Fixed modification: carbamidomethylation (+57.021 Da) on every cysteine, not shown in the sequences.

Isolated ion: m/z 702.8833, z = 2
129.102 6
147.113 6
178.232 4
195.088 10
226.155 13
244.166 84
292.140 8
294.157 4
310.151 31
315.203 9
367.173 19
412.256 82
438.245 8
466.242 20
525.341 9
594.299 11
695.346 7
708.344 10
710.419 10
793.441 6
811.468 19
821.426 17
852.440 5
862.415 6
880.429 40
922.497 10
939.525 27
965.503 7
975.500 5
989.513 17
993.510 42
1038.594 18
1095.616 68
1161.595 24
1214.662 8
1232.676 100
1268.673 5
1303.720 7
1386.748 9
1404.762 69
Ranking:
- TAHGVQTGQIPAPK, probability 0.99
PTMs: none; Chemical formula: C61H101N19O19; Calculated mass: 1403.7521 Da; Mass error: -0.0 ppm; Matched intensity: 91%; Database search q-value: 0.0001; Protein's organism: Trichoplusia ni; Measured neutral mass: 1403.752 Da; Residues whose order the peaks leave open: G8-Q9
Peak labels:
129.102 6 y1-H2O
147.113 6 y1
178.232 4 unassigned
195.088 10 internal HG
226.155 13 y2-H2O
244.166 84 y2
292.140 8 b3-H2O
294.157 4 internal HGV
310.151 31 b3
315.203 9 y3
367.173 19 b4
412.256 82 y4
438.245 8 a5
466.242 20 b5
525.341 9 y5
594.299 11 b6
695.346 7 b7
708.344 10 unassigned
710.419 10 y7
793.441 6 unassigned
811.468 19 y8
821.426 17 unassigned
852.440 5 unassigned
862.415 6 b9-H2O
880.429 40 b9
922.497 10 y9-NH3
939.525 27 y9
965.503 7 unassigned
975.500 5 b10-H2O
989.513 17 unassigned
993.510 42 b10
1038.594 18 y10
1095.616 68 y11
1161.595 24 b12
1214.662 8 y12-H2O
1232.676 100 y12
1268.673 5 unassigned
1303.720 7 y13
1386.748 9 unassigned
1404.762 69 p

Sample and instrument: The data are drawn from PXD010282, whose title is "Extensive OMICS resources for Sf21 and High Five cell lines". Organisms in this study: Spodoptera frugiperda and Trichoplusia ni. The sample: strain: High Five; material: cells; extract: tryptic peptides, high pH reversed-phase prefractionated; method: MaxQuant Andromeda peak list, HCD FTMS. The proteins had been digested by trypsin. Processing: isotope clusters collapsed and converted to charge 1; other peaks left as measured.